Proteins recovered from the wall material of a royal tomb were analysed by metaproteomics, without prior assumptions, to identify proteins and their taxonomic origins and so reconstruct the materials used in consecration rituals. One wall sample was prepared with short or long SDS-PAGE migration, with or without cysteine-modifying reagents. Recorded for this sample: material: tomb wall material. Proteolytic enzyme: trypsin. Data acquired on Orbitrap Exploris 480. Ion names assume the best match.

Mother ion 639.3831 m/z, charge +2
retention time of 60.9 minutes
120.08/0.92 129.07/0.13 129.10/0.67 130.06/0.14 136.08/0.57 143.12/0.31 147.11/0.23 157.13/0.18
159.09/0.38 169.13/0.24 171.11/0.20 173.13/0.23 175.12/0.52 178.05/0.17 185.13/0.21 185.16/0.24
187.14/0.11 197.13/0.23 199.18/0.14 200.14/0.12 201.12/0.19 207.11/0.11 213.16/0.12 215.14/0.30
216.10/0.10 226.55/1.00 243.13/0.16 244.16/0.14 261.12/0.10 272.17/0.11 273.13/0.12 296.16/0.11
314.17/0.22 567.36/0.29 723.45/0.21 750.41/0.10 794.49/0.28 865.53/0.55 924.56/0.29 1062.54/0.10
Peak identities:
m/z 175.12: y1 +R
m/z 272.17: y2 +P
m/z 567.36: y5 +PVV
m/z 723.45: y7 +GV
m/z 794.49: y8 +A
m/z 865.53: y9 +A
m/z 243.13: b2 +EI
m/z 314.17: b3 +A
m/z 296.16: b3-H2O
m/z 215.14: a2
Peptide candidates:
1. EIAVAAGVPVVPR - 99%
Modified residues: none | Calculated monoisotopic mass: 1276.7503 Da | Explained intensity: 26% | Neutral mass: 1276.752 Da | Stretches of unproven order: E1-I2, G7-V8, P9-V11